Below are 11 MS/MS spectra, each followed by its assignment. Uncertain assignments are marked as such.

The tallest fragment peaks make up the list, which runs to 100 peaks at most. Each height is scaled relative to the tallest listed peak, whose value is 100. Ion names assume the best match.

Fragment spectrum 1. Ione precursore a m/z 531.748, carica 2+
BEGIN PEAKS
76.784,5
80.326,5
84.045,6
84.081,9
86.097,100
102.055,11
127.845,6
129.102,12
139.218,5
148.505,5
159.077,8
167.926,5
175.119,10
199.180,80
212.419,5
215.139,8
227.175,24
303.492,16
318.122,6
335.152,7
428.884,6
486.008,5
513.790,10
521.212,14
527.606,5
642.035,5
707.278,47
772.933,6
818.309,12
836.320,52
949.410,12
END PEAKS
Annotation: no ion series assigned
First choice: no confident match

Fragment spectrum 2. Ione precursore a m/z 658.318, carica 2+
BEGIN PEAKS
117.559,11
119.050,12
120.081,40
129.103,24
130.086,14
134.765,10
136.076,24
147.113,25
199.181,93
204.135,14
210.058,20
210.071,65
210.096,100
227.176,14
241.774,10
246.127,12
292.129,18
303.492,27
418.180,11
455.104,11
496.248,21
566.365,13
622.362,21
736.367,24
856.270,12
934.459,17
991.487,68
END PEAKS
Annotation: no ion series assigned
First choice: no reliable match

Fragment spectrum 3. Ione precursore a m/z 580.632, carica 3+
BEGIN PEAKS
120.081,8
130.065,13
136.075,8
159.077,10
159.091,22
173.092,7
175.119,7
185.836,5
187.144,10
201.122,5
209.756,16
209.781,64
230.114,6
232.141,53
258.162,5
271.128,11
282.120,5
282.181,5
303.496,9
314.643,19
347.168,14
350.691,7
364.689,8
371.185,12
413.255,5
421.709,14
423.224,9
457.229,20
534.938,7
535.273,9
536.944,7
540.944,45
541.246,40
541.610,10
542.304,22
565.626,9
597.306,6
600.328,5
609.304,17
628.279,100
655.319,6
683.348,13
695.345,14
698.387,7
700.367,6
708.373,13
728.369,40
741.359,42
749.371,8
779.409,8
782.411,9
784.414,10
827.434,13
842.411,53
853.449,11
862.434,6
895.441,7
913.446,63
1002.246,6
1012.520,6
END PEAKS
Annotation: no ion series assigned
First choice: not identified

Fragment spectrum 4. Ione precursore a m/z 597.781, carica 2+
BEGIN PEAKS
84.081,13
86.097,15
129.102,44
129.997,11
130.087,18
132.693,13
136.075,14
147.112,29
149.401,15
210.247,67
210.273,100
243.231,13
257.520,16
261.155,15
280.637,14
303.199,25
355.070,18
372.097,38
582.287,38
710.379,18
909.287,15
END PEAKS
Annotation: no ion series assigned
First choice: no confident match

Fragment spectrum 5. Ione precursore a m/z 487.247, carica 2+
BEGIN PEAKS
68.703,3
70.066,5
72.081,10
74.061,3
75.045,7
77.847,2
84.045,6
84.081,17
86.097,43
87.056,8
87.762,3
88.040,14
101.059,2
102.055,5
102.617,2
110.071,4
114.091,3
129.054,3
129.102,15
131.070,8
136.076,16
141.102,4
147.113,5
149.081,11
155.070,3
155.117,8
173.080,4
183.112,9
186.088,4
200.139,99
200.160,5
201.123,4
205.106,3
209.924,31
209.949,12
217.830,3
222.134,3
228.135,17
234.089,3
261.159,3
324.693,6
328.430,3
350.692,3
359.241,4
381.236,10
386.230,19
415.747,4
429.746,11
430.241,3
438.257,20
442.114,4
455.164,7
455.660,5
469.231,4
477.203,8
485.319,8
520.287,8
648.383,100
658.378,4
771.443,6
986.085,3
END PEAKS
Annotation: no ion series assigned
First choice: no reliable match

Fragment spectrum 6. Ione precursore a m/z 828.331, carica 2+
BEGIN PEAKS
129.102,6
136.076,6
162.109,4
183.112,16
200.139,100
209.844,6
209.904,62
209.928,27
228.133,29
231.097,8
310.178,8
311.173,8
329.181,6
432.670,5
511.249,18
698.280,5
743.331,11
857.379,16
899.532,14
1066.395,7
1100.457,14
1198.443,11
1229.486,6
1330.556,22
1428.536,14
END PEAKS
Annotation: 200.139 is a2, 228.133 is b2, 1330.556 is y11-98, 511.249 is y4, 857.379 is y7-98, 1100.457 is y9-98, 1428.536 is y11, 1198.443 is y9, 743.331 is y6-98, 231.097 is int. TE, 311.173 is b3-18, 310.178 is y2, 1066.395 is y8-18, 129.102 is y1-18, 1229.486 is y10-98, 329.181 is b3, 136.076 is immonium Y
First choice: NITENENS(+79.97)YSNYK [fairly high, 95%]

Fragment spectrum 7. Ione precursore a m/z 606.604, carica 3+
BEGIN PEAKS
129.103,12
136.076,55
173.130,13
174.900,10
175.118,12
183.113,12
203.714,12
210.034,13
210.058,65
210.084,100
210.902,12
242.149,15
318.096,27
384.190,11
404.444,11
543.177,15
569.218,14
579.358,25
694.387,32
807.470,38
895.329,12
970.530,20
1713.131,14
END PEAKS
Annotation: no ion series assigned
First choice: none found

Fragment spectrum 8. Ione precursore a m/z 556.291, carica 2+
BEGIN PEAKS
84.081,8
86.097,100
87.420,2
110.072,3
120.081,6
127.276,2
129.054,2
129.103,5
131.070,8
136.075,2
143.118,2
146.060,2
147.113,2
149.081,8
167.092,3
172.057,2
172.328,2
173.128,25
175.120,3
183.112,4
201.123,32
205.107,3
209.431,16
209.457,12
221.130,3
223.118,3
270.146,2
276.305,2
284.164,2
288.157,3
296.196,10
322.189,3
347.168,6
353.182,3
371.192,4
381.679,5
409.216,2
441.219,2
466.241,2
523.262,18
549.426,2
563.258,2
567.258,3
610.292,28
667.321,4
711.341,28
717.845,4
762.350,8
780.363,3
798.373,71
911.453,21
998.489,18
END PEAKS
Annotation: 86.097 is immonium L/I, 798.373 is y6, 201.123 is b2, 173.128 is a2, 911.453 is y7, 998.489 is y8, 296.196 is b3-18, 183.112 is b2-18, 175.120 is y1, 780.363 is y6-18
First choice: LSITIQ(+0.98)S(+79.97)LR [fairly high, 85%]; else LSIT(+79.97)IQ(+0.98)SLR [very low, 15%]
These differ only in where the modification sits.

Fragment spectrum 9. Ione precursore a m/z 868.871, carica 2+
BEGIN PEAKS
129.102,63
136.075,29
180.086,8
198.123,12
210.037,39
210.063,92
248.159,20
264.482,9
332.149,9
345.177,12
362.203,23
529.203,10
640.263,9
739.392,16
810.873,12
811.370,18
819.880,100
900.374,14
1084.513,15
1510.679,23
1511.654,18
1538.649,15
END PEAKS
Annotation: no ion series assigned
First choice: unidentified

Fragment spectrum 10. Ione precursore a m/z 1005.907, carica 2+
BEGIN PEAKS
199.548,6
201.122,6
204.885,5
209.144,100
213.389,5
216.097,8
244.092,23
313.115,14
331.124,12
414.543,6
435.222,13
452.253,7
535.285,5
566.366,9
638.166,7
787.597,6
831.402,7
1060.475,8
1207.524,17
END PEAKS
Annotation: no ion series assigned
First choice: unidentified

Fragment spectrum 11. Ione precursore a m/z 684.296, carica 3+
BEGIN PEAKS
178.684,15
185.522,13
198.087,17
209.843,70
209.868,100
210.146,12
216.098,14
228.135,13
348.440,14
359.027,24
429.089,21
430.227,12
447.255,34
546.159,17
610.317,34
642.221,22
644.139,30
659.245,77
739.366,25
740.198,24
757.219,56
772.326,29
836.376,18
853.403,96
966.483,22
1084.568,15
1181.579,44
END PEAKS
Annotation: 853.403 is y7, 659.245 is b6-98, 757.219 is b6, 1181.579 is y10, 447.255 is y4, 610.317 is y5, 644.139 is b5, 772.326 is b7-98, 739.366 is y6, 740.198 is b6-17, 966.483 is y8, 836.376 is y7-17, 546.159 is b5-98, 198.087 is int. NT-18, 216.098 is int. NT, 228.135 is int. NL, 430.227 is y4-17
First choice: C(+57.02)DS(+79.97)SNLINTLNEYSNVK [low, 50%]; else C(+57.02)DSS(+79.97)NLINTLNEYSNVK [low, 45%]
These differ only in where the modification sits.

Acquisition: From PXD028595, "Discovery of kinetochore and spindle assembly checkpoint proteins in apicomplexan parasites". Sample organism: Plasmodium berghei anka. The measurements were made on Q Exactive HF.